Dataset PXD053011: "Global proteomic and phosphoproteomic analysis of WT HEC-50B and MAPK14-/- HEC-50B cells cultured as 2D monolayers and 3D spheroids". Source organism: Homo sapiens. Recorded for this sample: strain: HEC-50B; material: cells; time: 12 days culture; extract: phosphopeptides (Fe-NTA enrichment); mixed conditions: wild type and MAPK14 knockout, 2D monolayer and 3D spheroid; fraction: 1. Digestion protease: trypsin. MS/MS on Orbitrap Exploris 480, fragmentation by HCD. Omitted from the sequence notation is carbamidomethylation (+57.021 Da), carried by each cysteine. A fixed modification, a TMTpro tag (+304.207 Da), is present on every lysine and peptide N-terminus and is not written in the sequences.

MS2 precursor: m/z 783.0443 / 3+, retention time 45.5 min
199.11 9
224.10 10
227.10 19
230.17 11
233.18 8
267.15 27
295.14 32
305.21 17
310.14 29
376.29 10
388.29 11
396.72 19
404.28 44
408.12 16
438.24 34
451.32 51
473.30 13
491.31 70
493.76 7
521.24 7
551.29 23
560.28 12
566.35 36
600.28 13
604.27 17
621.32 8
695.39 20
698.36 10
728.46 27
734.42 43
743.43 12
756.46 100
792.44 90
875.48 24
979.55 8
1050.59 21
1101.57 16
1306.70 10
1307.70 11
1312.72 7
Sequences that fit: {"VSPPAPGS[+79.9663]APET[+79.9663]PEDK": "99%"}
PTMs: phosphorylation on S8 and phosphorylation on T12
Chemical formula: C84[13C]14H159N19[15N]4O38P2
Calculated mass: 2346.1043 Da
Precursor error: +2.9 ppm
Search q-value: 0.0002
Species: Homo sapiens
Measured neutral mass: 2346.111 Da
Order not shown by the fragments: P3-A5, P6-A9, P10-T12
Assigned peaks:
  199.11 PE-CO internal
  227.10 PE internal
  305.21 tag ion
  376.29 a1
  396.72 y4++
  404.28 b1
  408.12 PET[+79.9663] internal
  438.24 y5-H3PO4++
  451.32 y1
  473.30 b2-H2O
  491.31 b2
  551.29 y7-H3PO4++
  566.35 y2
  600.28 y7++
  695.39 y3
  728.46 a5
  756.46 b5
  792.44 y4
  875.48 y5-H3PO4
  979.55 b8-H3PO4
  1050.59 b9-H3PO4
  1101.57 y7-H3PO4